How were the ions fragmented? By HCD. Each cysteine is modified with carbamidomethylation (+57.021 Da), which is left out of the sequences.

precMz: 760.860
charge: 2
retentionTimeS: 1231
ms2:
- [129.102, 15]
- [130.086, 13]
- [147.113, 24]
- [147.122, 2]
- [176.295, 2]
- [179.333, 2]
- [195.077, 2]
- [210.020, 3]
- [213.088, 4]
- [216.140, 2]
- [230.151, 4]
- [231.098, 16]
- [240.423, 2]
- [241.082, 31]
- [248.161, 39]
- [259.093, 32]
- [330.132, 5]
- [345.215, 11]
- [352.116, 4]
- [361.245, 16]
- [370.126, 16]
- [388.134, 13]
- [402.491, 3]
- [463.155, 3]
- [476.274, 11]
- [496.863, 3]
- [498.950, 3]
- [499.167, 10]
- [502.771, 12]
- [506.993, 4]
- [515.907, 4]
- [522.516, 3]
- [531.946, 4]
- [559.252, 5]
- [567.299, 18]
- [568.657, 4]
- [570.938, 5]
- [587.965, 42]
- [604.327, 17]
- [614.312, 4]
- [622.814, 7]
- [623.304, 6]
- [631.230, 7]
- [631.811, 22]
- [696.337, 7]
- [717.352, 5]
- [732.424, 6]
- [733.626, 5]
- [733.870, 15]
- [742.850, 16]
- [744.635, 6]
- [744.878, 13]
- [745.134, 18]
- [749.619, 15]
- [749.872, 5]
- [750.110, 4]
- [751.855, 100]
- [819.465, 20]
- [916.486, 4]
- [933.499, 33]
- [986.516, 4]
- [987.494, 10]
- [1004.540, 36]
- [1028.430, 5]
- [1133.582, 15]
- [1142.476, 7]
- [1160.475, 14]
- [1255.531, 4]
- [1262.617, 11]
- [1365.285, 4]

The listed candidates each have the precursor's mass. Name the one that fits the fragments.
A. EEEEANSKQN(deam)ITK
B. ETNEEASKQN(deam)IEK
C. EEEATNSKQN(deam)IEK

A; EEEEANSKQN(deam)ITK. Matched b and y ions: 18 for A, 3 for B and 8 for C.

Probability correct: 0.98
Fragment annotation: 129.102 is y1-18 | 130.086 is y1-17 | 147.113 is y1 | 230.151 is y2-18 | 231.098 is a2 | 241.082 is b2-18 | 248.161 is y2 | 259.093 is b2 | 330.132 is int. EEA | 361.245 is y3 | 370.126 is b3-18 | 388.134 is b3 | 476.274 is y4 | 499.167 is b4-18 | 502.771 is y9^2 | 567.299 is y10^2 | 604.327 is y5 | 622.814 is y11-18^2 | 623.304 is y11-17^2 | 631.811 is y11^2 | 696.337 is y12^2 | 732.424 is y6 | 751.855 is precursor-18^2 | 819.465 is y7 | 916.486 is y8-17 | 933.499 is y8 | 986.516 is y9-18 | 987.494 is y9-17 | 1004.540 is y9 | 1028.430 is b9-17 | 1133.582 is y10 | 1142.476 is b10-18 | 1160.475 is b10 | 1255.531 is b11-18 | 1262.617 is y11